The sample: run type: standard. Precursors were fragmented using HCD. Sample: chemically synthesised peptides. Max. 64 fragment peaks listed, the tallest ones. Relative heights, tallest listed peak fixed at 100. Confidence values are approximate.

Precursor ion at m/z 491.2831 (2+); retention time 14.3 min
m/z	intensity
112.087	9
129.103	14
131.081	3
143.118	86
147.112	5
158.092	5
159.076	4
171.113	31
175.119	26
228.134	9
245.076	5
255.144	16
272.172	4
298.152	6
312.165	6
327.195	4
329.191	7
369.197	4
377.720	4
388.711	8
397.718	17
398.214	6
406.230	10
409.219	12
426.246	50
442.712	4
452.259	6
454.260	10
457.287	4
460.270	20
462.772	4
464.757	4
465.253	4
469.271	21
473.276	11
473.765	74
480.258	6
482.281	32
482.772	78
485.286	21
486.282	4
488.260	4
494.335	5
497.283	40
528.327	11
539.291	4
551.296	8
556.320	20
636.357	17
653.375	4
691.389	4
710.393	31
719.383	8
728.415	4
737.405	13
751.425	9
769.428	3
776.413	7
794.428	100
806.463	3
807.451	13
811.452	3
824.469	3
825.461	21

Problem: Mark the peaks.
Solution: 175.119 (y1 +R) | 272.172 (y2 +P) | 329.191 (y3 +G) | 426.246 (y4 +P) | 497.283 (y5 +A) | 377.720 (y7^2+ +TR) | 811.452 (y8 +G) | 406.230 (y8^2+) | 462.772 (y9^2+ +L) | 171.113 (b2 +GL) | 228.134 (b3 +G) | 485.286 (b5 +TR) | 556.320 (b6 +A) | 653.375 (b7 +P) | 710.393 (b8 +G) | 807.451 (b9 +P) | 158.092 (y1-NH3) | 255.144 (y2-NH3) | 312.165 (y3-NH3) | 409.219 (y4-NH3) | 480.258 (y5-NH3) | 737.405 (y7-NH3) | 794.428 (y8-NH3) | 397.718 (y8-NH3^2+) | 454.260 (y9-NH3^2+) | 539.291 (b6-NH3) | 143.118 (a2) | 457.287 (a5) | 528.327 (a6) | 482.281 (precursor-H2O^2+) | 482.772 (precursor-NH3^2+) | 131.081 (int. GT-CO) | 159.076 (int. GT) | 112.087 (immonium R-NH3)

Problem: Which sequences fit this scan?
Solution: GLGTRAPGPR
Reliability: firm

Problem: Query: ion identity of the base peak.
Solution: m/z 794.428 is identified as y8-NH3, representing the last 8 residues (GTRAPGPR), charge 1+ after loss of ammonia.

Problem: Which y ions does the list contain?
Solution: y1, y2, y3, y4, y5, y7, y8 and y9.

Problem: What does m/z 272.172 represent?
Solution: m/z 272.172: y2, the last 2 residues (PR), charge 1+.